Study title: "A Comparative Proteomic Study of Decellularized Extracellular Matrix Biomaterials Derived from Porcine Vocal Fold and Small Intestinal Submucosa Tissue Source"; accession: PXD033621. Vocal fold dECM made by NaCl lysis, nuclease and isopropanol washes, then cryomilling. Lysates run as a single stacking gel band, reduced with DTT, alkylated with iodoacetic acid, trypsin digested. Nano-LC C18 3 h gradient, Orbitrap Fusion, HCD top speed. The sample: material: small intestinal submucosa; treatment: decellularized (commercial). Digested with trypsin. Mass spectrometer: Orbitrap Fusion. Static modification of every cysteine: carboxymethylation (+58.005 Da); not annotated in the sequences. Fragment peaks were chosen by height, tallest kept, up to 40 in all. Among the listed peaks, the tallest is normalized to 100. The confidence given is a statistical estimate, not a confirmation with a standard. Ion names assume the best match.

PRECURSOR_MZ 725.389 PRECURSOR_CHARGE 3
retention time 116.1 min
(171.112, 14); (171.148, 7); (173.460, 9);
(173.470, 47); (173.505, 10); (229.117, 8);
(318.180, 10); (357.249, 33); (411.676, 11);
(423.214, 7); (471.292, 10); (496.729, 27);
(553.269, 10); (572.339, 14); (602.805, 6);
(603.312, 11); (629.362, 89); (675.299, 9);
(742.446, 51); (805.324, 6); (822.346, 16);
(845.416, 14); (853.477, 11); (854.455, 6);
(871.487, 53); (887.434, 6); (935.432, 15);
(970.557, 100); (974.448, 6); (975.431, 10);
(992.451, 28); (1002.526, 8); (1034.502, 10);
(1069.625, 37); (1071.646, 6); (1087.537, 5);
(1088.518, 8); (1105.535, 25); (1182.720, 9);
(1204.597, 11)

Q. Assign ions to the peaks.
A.
357.249 → y3 +PLK
471.292 → y4 +N
572.339 → y5 +T
629.362 → y6 +G
742.446 → y7 +L
871.487 → y8 +E
970.557 → y9 +V
1069.625 → y10 +V
1182.720 → y11 +I
1002.526 → y18^2+
171.112 → b2 +AV
318.180 → b3 +F
603.312 → b6 +N(deam)GL
845.416 → b8 +NQ
992.451 → b9 +M(ox)
1105.535 → b10 +I
1204.597 → b11 +V
853.477 → y8-H2O
854.455 → y8-NH3
974.448 → b9-H2O
975.431 → b9-NH3
1088.518 → b10-NH3
229.117 → internal VE

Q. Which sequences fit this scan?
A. AVFN(deam)GLNQM(ox)IVVELGTNPLK (confidence 95%)

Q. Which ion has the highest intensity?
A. Ion: y9. m/z: 970.557. Corresponds to the last 9 residues (VELGTNPLK), charge 1+.